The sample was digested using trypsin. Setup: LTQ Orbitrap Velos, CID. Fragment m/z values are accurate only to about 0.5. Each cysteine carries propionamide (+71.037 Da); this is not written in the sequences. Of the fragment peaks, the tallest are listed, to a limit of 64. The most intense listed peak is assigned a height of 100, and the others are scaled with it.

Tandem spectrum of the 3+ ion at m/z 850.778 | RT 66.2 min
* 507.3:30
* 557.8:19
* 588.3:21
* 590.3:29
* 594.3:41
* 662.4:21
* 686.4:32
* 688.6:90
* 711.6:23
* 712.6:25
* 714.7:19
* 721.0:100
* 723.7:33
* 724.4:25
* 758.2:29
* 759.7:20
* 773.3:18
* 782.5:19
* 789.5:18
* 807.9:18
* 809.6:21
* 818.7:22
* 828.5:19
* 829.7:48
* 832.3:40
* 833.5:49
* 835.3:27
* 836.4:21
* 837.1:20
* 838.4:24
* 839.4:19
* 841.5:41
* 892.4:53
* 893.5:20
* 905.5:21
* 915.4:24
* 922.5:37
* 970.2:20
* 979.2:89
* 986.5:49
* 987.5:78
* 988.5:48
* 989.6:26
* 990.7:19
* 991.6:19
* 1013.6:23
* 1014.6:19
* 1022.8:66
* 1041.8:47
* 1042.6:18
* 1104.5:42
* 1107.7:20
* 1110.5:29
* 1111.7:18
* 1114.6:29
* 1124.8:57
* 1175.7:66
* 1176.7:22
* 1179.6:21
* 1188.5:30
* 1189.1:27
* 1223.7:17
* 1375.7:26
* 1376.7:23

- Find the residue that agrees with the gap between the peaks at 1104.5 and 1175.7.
  The peaks are 71.2 apart, matching alanine (A) with residue mass 71.0.

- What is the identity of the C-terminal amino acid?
  R, that is, arginine.

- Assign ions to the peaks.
  507.3 = y5, 594.3 = y6, 835.3 = y8, 892.4 = y9, 590.3 = y11^2, 1375.7 = y13, 688.6 = y13^2, 723.7 = y14^2, 837.1 = y16^2, 1104.5 = b9, 1175.7 = b10, 588.3 = b10^2, 686.4 = b12^2, 829.7 = b14^2, 922.5 = b16^2, 979.2 = b17^2, 1022.8 = b18^2, 1124.8 = b20^2, 1188.5 = b22^2, 970.2 = b17-H2O^2, 1013.6 = b18-H2O^2, 773.3 = b13^2 or b6-H2O, 1179.6 = y11 or b22-H2O^2, 893.5 = y9 M+1, 1176.7 = b10 M+1, 1376.7 = y13 M+1

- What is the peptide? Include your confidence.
  1) EEFRQTSLIAPVCIGQISGFGAR (prob. 99%)